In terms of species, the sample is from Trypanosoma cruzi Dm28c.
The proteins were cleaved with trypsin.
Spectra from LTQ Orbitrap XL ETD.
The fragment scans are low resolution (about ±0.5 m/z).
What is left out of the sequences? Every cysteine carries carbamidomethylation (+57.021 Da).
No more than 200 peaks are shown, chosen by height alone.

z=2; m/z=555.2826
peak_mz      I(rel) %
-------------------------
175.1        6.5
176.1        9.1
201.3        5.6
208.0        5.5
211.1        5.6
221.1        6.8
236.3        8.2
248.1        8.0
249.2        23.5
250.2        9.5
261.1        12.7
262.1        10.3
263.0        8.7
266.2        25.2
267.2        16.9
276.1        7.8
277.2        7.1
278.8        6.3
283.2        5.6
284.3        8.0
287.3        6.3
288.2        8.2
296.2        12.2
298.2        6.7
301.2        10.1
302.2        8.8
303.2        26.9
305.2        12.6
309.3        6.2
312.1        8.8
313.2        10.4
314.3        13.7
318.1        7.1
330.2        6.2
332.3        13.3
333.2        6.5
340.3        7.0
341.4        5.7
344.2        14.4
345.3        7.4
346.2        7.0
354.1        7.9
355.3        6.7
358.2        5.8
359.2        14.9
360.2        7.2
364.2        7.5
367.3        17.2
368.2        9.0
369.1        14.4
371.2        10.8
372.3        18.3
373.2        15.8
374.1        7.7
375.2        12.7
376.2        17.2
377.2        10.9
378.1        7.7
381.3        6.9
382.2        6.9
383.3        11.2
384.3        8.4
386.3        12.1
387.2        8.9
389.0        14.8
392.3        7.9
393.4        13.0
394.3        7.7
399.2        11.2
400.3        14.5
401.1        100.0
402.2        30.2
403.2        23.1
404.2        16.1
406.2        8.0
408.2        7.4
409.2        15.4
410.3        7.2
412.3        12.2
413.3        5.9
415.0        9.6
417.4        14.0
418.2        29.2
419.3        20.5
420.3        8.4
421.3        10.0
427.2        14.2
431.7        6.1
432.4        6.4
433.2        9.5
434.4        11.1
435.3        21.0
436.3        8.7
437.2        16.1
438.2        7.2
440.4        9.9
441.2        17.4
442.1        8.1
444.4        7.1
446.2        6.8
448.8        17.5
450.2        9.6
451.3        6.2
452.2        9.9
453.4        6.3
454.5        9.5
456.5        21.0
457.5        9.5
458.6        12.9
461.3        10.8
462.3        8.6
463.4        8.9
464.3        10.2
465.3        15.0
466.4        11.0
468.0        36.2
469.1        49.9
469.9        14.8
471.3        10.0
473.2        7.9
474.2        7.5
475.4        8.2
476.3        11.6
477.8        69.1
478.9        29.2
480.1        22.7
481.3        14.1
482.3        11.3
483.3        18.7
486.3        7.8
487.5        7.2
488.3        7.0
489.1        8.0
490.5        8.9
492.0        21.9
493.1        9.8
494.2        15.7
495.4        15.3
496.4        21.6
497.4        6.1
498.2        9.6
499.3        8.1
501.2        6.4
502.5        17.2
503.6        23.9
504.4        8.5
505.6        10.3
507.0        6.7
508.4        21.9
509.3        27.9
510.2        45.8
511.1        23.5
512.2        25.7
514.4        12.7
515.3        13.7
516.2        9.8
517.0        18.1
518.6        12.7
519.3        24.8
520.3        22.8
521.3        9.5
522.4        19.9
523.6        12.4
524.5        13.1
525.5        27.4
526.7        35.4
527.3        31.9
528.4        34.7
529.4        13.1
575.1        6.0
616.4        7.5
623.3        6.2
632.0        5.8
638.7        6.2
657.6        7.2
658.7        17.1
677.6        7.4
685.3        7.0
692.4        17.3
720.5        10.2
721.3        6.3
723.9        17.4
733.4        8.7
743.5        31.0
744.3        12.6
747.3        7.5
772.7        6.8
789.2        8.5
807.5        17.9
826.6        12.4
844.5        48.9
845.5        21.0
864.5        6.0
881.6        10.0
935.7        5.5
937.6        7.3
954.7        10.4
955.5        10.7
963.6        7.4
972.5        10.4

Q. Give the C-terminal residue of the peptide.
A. K, lysine.

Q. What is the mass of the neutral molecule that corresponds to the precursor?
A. 1108.551 Da [(m/z − 1.00728) × 2].

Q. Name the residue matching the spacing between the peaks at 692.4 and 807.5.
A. Subtraction gives 115.1, which matches the residue mass of aspartate (D) (115.0).

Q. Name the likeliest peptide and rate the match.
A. HQTPLDDGVK
Confidence: secure

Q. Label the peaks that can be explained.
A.
248.1: b2-H2O
249.2: b2-NH3
266.2: b2
303.2: y3
367.3: b3
418.2: y4
446.2: b4-H2O
464.3: b4
692.4: b6
743.5: y7
807.5: b7
844.5: y8
845.5: y8 isotope
864.5: b8
972.5: y9

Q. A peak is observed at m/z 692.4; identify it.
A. The ion observed at m/z 692.4 is b6. It represents the first 6 residues (HQTPLD), charge 1+.

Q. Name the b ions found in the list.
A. b2, b3, b4, b6, b7 and b8.

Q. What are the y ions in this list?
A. y3, y4, y7, y8 and y9.